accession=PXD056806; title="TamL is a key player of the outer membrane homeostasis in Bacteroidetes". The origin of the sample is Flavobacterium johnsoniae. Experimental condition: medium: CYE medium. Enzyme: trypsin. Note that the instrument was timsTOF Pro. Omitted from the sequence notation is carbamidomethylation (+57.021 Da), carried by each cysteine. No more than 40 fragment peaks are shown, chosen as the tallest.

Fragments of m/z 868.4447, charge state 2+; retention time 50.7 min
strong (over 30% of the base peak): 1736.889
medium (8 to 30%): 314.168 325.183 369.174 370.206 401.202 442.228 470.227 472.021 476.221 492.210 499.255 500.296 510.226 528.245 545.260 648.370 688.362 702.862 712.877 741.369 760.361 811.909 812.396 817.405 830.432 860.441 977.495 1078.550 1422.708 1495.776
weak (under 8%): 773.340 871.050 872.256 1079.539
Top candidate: IEASSGLTAEEIEKMK
Probability correct: 0.99
Alternatives: nothing close
Mods: none
Precursor error: +2.2 ppm
Bond coverage: 8 of 15
Species: Flavobacterium johnsoniae
Ion assignments: b3 at 314.17; b4 at 401.20; b5-H2O at 470.23; b6 at 545.26; y5 at 648.37; y13-H2O 2+ at 702.86; b8-H2O at 741.37; y15 2+ at 811.91; b9 at 830.43; y8 at 977.50; y9 at 1078.55; y13 at 1422.71